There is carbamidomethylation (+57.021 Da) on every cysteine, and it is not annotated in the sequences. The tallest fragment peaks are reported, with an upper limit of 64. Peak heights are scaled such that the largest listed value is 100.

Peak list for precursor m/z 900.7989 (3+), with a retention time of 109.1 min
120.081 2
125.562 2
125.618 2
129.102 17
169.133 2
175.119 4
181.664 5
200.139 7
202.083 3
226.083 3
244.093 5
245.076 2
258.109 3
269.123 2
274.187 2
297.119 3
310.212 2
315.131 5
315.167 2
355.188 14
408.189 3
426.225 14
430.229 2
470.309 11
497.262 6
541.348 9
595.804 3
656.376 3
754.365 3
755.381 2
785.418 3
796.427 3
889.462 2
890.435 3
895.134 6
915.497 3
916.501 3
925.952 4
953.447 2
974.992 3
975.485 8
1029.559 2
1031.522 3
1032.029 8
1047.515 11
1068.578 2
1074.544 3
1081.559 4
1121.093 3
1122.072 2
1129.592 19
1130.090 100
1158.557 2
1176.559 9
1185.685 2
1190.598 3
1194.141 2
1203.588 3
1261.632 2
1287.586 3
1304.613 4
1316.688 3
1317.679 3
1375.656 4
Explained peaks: [(1129.592, "y20(2+)"), (895.134, "prec-NH3(3+)"), (315.131, "b3"), (244.093, "b2"), (175.119, "y1"), (595.804, "y10(2+)"), (1190.598, "y10"), (226.083, "b2-H2O"), (1121.093, "y20-NH3(2+)"), (974.992, "y17(2+)"), (1031.522, "y18(2+)"), (297.119, "b3-H2O"), (430.229, "y7(2+)")]
Top candidate: ENAKPVIVATQMLDSMIENSRPTR
Match probability: 0.90
Modifications: none
Mass error: +0.5 ppm
Explained intensity: 17%
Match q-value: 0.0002
Source protein: Pyruvate kinase (pyk, P9WKE5)
Observed mass: 2699.375 Da
Stretches of unproven order: E1-N2, P5-V6, V8-D14, S15-I17, E18-T23

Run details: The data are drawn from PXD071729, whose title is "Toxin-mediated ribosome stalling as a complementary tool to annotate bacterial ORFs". Sample source (organism): Mycobacterium tuberculosis H37Rv. Proteins were proteolysed with trypsin. The mass spectrometer was Orbitrap Eclipse.